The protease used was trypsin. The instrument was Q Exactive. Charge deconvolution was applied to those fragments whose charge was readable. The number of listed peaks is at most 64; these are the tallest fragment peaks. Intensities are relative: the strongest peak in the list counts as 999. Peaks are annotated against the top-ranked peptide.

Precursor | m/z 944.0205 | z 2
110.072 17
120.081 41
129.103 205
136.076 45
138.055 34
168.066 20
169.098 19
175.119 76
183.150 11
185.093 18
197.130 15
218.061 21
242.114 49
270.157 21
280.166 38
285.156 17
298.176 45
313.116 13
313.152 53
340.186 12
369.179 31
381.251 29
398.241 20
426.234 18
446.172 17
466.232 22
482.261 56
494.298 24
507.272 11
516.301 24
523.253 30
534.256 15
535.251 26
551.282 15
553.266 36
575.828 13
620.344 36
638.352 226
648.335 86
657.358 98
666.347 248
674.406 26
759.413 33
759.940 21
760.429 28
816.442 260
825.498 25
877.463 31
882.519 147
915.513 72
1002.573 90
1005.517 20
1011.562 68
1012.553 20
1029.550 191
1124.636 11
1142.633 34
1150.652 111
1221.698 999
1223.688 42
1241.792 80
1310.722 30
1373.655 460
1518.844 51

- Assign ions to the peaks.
  175.119	y1
280.166	internal PSI-H2O
285.156	internal VQG
298.176	internal PSI
340.186	internal PIE
369.179	b3
398.241	internal VAVQ
466.232	b4
535.251	b5-H2O
553.266	b5
638.352	a6
648.335	b6-H2O
666.347	b6
759.940	y15++
825.498	y8
882.519	y9
1005.517	b9
1011.562	y10
1124.636	y11
1221.698	y12

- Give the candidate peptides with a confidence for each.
  (pyro)-QEKPSIPIEGPVAVQGVR (prob. 99%)

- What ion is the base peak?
  What appears at m/z 1221.698 is y12, namely the last 12 residues (PIEGPVAVQGVR), charge 1+.

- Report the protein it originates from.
  Uncharacterized protein (Tb03.48O8.610, Q582U4), residues 41 to 58.

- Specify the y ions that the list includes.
  y1, y8, y9, y10, y11, y12 and y15.